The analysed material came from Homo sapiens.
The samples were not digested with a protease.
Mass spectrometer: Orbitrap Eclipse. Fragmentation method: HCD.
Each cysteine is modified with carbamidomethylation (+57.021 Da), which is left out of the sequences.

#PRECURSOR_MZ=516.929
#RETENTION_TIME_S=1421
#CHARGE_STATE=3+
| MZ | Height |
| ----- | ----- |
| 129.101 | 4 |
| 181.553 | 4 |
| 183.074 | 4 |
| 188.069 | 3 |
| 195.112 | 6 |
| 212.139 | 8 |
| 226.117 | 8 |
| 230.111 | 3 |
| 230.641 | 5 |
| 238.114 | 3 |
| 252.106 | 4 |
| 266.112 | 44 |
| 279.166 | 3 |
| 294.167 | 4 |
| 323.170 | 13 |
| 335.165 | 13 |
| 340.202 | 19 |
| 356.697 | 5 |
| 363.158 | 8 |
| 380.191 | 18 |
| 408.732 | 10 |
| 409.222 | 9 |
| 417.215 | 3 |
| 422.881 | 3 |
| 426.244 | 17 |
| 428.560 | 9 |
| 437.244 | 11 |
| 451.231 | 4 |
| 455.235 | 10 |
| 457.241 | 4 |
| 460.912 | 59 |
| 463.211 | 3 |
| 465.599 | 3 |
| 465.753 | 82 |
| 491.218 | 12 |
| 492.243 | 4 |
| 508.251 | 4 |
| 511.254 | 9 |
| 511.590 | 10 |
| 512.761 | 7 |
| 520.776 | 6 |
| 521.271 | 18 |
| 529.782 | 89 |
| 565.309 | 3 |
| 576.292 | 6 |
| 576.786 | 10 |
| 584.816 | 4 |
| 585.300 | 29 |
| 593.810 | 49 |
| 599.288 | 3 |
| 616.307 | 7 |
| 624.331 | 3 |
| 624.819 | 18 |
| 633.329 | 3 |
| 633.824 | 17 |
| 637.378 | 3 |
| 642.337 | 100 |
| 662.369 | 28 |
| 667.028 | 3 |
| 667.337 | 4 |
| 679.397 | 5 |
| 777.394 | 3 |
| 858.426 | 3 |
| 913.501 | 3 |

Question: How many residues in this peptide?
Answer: 15 residues.

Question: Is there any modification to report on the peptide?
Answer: Yes, as follows: cyclisation to pyroglutamate on the N-terminus.

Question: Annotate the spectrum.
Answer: 426.244 = y4 | 679.397 = y6 +PR | 340.202 = y6^2 | 408.732 = y7^2 +H | 437.244 = y8^2 +G | 465.753 = y9^2 +G | 529.782 = y10^2 +Q | 593.810 = y11^2 +Q | 642.337 = y12^2 +P | 428.560 = y12^3 | 460.912 = y13^3 +P | 266.112 = b3 +(pyro)-QGP | 491.218 = b5 +PQ | 409.222 = y4-NH3 | 662.369 = y6-NH3 | 457.241 = y9-NH3^2 | 521.271 = y10-NH3^2 | 585.300 = y11-NH3^2 | 633.824 = y12-NH3^2 | 238.114 = a3 | 511.254 = precursor-NH3^3 | 195.112 = internal-PP | 226.117 = internal-PQ | 252.106 = internal-GGH | 323.170 = internal-PPQ | 380.191 = internal-GPPQ | 451.231 = internal-PPQQ | 508.251 = internal-PPQQG | 511.590 = precursor-NH3^3 13C

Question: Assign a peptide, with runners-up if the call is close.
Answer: (pyro)-QGPPQQGGHPRPPRG (0.99)